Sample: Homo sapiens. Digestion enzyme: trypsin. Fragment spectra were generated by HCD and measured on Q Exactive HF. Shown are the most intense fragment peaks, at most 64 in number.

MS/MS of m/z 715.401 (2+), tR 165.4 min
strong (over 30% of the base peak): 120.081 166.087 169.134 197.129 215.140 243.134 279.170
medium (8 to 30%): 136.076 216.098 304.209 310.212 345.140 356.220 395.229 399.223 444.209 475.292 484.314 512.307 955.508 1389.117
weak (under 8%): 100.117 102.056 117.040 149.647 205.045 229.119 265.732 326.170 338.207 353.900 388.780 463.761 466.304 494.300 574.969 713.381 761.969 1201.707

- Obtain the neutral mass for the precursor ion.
  Mass (neutral) 1428.787 Da, computed as (m/z − 1.00728) × 2.

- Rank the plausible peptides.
  EIIGVVSQEPVLF
Match confidence: 99%
Other possibilities: -

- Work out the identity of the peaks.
  102.056 is a1, 120.081 is F immonium, 166.087 is y1, 169.134 is PV-CO internal, 197.129 is PV internal, 215.140 is a2, 216.098 is SQ internal, 243.134 is b2, 279.170 is y2, 310.212 is PVL internal, 326.170 is EPV internal, 338.207 is b3-H2O, 345.140 is SQE internal, 356.220 is b3, 395.229 is b4-H2O, 444.209 is VSQE internal, 475.292 is y4, 484.314 is a5, 494.300 is b5-H2O, 512.307 is b5, 955.508 is b9

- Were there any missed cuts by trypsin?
  No missed sites.

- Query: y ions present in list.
  y1, y2 and y4.